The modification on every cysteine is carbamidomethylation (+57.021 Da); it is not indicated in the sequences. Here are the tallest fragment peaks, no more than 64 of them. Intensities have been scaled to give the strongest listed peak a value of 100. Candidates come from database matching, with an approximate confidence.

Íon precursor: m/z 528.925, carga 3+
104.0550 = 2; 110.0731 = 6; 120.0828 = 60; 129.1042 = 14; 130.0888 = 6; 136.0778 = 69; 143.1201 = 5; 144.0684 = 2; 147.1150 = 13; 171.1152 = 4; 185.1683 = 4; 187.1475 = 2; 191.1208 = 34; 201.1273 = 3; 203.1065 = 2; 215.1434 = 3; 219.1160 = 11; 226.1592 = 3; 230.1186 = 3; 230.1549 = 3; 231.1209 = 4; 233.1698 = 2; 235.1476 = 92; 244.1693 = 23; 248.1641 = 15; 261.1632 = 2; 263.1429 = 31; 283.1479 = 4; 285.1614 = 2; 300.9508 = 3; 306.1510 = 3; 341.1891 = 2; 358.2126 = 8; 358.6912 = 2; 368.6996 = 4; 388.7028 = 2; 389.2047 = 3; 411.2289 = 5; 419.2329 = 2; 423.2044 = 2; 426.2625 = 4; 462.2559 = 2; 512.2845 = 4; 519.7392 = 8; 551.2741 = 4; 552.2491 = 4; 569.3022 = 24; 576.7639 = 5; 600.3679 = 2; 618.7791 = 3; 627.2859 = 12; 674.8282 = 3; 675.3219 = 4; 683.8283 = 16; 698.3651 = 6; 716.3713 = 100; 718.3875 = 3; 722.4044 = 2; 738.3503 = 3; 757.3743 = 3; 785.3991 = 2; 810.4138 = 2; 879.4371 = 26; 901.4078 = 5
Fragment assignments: 147.12 -> y_1 +K; 248.16 -> y_2 +T; 738.35 -> y_6; 901.41 -> y_7 +Y; 519.74 -> y_8²⁺ +H; 576.76 -> y_9²⁺ +N; 627.29 -> y_10²⁺ +T; 683.83 -> y_11²⁺ +L; 219.12 -> b_2 +AF; 129.10 -> y_1-H2O; 130.09 -> y_1-NH3; 230.15 -> y_2-H2O; 618.78 -> y_10-NH3²⁺; 674.83 -> y_11-H2O²⁺; 675.32 -> y_11-NH3²⁺; 191.12 -> a_2; 104.06 -> imm(M); 110.07 -> imm(H); 120.08 -> imm(F); 136.08 -> imm(Y)
First choice: AFLTNHYEETMTK
Match confidence: firm
Molecular formula: C70H105N17O23S | Calculated monoisotopic mass: 1583.7290 Da | Explained intensity: 41% | Backbone bonds with an ion: 8 of 12 | Residues whose order the peaks leave open: A1-F2, E8-M11

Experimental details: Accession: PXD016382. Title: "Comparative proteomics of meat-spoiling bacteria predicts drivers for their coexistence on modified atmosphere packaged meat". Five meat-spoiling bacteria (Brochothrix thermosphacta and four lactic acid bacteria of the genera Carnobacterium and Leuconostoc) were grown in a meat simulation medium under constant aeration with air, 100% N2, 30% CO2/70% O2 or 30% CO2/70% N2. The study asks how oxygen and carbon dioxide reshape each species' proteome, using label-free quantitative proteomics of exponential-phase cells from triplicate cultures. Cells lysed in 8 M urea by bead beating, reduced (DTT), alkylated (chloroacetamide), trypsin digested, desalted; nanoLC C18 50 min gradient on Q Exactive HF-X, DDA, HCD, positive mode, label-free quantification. The sample: material: bacterial cells; medium: meat simulation medium; time: exponential growth phase. The peptides come from proteins digested with trypsin. For these measurements the instrument was Q Exactive HF-X and fragmentation was done by HCD.